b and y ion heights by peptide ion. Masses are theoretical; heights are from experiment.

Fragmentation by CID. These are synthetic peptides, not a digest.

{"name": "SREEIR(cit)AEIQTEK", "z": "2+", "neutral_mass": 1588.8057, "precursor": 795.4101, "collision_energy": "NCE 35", "mass": [244.140, 276.155, 373.183, 377.203, 486.741, 488.259, 502.226, 505.262, 543.283, 615.310, 618.346, 657.836, 722.357, 747.388, 751.894, 772.395, 818.425, 843.432, 972.474, 975.511, 1085.559, 1088.595, 1213.617, 1217.637, 1314.665, 1346.680, 1443.707], "abundance": [30, 50, 50, 220, 20, 110, 250, 190, 20, 190, 480, 30, 20, 320, 70, 170, 999, 140, 460, 50, 360, 110, 320, 20, 130, 30, 210], "ion": ["b2", "y2", "b3", "y3", "b8(2+)", "y8(2+)", "b4", "y4", "b9(2+)", "b5", "y5", "b11(2+)", "b12(2+)", "y6", "y12(2+)", "b6", "y7", "b7", "b8", "y8", "b9", "y9", "b10", "y10", "b11", "y11", "b12"]}

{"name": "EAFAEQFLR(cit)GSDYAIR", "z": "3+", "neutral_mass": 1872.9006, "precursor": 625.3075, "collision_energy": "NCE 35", "mass": [201.087, 261.655, 288.203, 348.155, 359.240, 362.685, 391.196, 419.193, 469.738, 522.303, 526.280, 547.269, 548.235, 575.780, 599.814, 619.296, 637.330, 663.844, 676.294, 724.362, 728.365, 758.341, 763.884, 781.384, 793.860, 823.362, 837.418, 850.402, 872.936, 938.469], "abundance": [80, 40, 50, 120, 130, 40, 50, 30, 250, 300, 410, 130, 60, 30, 440, 40, 330, 979, 180, 90, 749, 40, 999, 579, 40, 20, 719, 10, 20, 20], "ion": ["b2", "y4(2+)", "y2", "b3", "y3", "y6(2+)", "y7(2+)", "b4", "y8(2+)", "y4", "y9(2+)", "b9(2+)", "b5", "b10(2+)", "y10(2+)", "b11(2+)", "y5", "y11(2+)", "b6", "y6", "y12(2+)", "b13(2+)", "y13(2+)", "y7", "b14(2+)", "b7", "y14(2+)", "b15(2+)", "y15(2+)", "y8"]}

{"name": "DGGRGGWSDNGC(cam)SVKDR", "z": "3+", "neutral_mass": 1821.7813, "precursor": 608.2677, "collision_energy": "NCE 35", "mass": [175.119, 290.146, 302.674, 382.690, 386.178, 387.170, 411.200, 418.241, 468.222, 500.221, 501.705, 517.309, 525.735, 530.216, 569.251, 604.341, 686.300, 719.312, 764.372, 767.329, 773.333, 821.393, 824.842, 825.874, 888.359, 935.436, 1002.402, 1050.463, 1059.424], "abundance": [65, 109, 43, 65, 43, 22, 196, 196, 999, 65, 65, 174, 87, 174, 109, 65, 152, 152, 152, 109, 196, 174, 565, 87, 586, 43, 65, 22, 43], "ion": ["y1", "y2", "y5(2+)", "y6(2+)", "b4", "b8(2+)", "y7(2+)", "y3", "y8(2+)", "b6", "b10(2+)", "y4", "y9(2+)", "b11(2+)", "y10(2+)", "y5", "b7", "y13(2+)", "y6", "b15(2+)", "b8", "y7", "b16(2+)", "y15(2+)", "b9", "y8", "b10", "y9", "b11"]}

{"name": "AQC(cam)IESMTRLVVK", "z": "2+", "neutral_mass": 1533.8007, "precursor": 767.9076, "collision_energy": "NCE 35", "mass": [246.181, 345.250, 360.134, 458.334, 473.218, 531.802, 539.244, 588.344, 595.786, 602.260, 614.435, 645.321, 668.360, 689.292, 694.855, 715.482, 732.389, 820.333, 846.523, 921.380, 933.555, 1062.598, 1077.482, 1175.682, 1190.566, 1289.634, 1335.712, 1388.703], "abundance": [140, 60, 160, 60, 40, 40, 310, 50, 210, 60, 100, 140, 380, 60, 60, 200, 70, 10, 100, 20, 509, 410, 190, 140, 190, 999, 180, 639], "ion": ["y2", "y3", "b3", "y4", "b4", "y9(2+)", "b9(2+)", "y10(2+)", "b10(2+)", "b5", "y5", "b11(2+)", "y11(2+)", "b6", "b12(2+)", "y6", "y12(2+)", "b7", "y7", "b8", "y8", "y9", "b9", "y10", "b10", "b11", "y11", "b12"]}

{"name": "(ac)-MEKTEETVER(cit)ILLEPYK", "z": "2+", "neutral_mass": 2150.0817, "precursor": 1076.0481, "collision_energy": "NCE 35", "mass": [310.176, 407.229, 431.196, 495.726, 532.244, 536.271, 560.247, 581.329, 638.790, 649.356, 661.286, 695.332, 745.909, 762.440, 790.329, 808.416, 872.937, 875.524, 925.001, 990.445, 1032.609, 1119.487, 1161.651, 1260.720, 1276.573, 1361.767, 1389.657, 1490.810, 1502.741, 1615.825, 1619.853, 1720.900, 1744.867, 1848.995], "abundance": [50, 999, 50, 30, 110, 440, 10, 40, 40, 300, 70, 50, 10, 709, 50, 40, 100, 659, 80, 460, 400, 130, 210, 160, 60, 220, 80, 80, 150, 310, 100, 190, 260, 10], "ion": ["y2", "y3", "b3", "b8(2+)", "b4", "y4", "b9(2+)", "y9(2+)", "b10(2+)", "y5", "b5", "b11(2+)", "y12(2+)", "y6", "b6", "b13(2+)", "b14(2+)", "y7", "y15(2+)", "b8", "y8", "b9", "y9", "y10", "b10", "y11", "b11", "y12", "b12", "b13", "y13", "y14", "b14", "y15"]}

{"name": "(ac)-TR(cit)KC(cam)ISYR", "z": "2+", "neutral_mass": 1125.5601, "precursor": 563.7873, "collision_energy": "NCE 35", "mass": [175.119, 301.151, 338.182, 413.716, 425.214, 429.246, 492.258, 538.298, 589.276, 698.329, 702.360, 826.424, 952.456], "abundance": [40, 20, 50, 659, 200, 20, 150, 160, 20, 629, 40, 999, 10], "ion": ["y1", "b2", "y2", "y6(2+)", "y3", "b3", "y7(2+)", "y4", "b4", "y5", "b5", "y6", "b7"]}

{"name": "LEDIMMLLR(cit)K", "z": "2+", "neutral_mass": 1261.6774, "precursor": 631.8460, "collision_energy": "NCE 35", "mass": [243.134, 304.198, 358.161, 396.727, 417.282, 453.269, 471.245, 510.783, 530.366, 558.793, 575.304, 602.285, 661.407, 733.326, 792.447, 846.410, 905.531, 959.494, 1020.558, 1116.579, 1149.601], "abundance": [529, 220, 480, 20, 519, 20, 430, 90, 490, 100, 130, 689, 639, 340, 999, 500, 350, 559, 909, 470, 10], "ion": ["b2", "y2", "b3", "y6(2+)", "y3", "y7(2+)", "b4", "y8(2+)", "y4", "b9(2+)", "y9(2+)", "b5", "y5", "b6", "y6", "b7", "y7", "b8", "y8", "b9", "y9"]}

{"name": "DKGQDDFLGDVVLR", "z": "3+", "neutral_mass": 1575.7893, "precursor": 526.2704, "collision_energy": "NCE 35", "mass": [175.119, 244.129, 288.203, 301.151, 330.135, 386.240, 387.271, 403.669, 429.209, 459.774, 460.211, 486.340, 488.722, 517.287, 544.236, 546.236, 574.801, 595.770, 601.367, 638.830, 645.304, 658.388, 659.263, 667.341, 701.846, 771.472, 806.332, 919.416, 976.437, 1091.464], "abundance": [30, 50, 160, 40, 120, 190, 529, 120, 30, 40, 749, 200, 210, 230, 30, 250, 30, 400, 210, 20, 110, 999, 230, 20, 120, 90, 310, 110, 30, 40], "ion": ["y1", "b2", "y2", "b3", "b6(2+)", "y7(2+)", "y3", "b7(2+)", "b4", "y8(2+)", "b8(2+)", "y4", "b9(2+)", "y9(2+)", "b5", "b10(2+)", "y10(2+)", "b11(2+)", "y5", "y11(2+)", "b12(2+)", "y6", "b6", "y12(2+)", "b13(2+)", "y7", "b7", "b8", "b9", "b10"]}

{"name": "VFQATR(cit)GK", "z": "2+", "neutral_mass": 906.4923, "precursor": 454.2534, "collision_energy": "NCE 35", "mass": [147.113, 204.134, 247.144, 331.185, 352.690, 361.219, 375.203, 381.201, 404.719, 446.240, 462.267, 533.304, 547.287, 661.363, 704.373, 761.394, 808.431], "abundance": [40, 40, 260, 160, 10, 240, 160, 10, 130, 999, 80, 310, 30, 609, 30, 40, 30], "ion": ["y1", "y2", "b2", "y6(2+)", "b6(2+)", "y3", "b3", "b7(2+)", "y7(2+)", "b4", "y4", "y5", "b5", "y6", "b6", "b7", "y7"]}

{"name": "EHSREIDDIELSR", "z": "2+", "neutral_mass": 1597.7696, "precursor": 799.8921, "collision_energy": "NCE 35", "mass": [262.151, 267.109, 375.235, 376.688, 491.715, 504.278, 510.242, 612.778, 617.362, 623.325, 639.284, 666.841, 669.320, 732.389, 735.371, 752.369, 847.416, 867.396, 960.500, 982.422, 1089.542, 1095.506, 1224.549, 1245.643, 1337.633, 1424.665], "abundance": [10, 20, 190, 20, 30, 60, 30, 60, 999, 20, 40, 50, 40, 959, 969, 70, 90, 819, 80, 719, 80, 40, 170, 20, 50, 70], "ion": ["y2", "b2", "y3", "b6(2+)", "b8(2+)", "y4", "b4", "b10(2+)", "y5", "y10(2+)", "b5", "y11(2+)", "b11(2+)", "y6", "y12(2+)", "b6", "y7", "b7", "y8", "b8", "y9", "b9", "b10", "y10", "b11", "b12"]}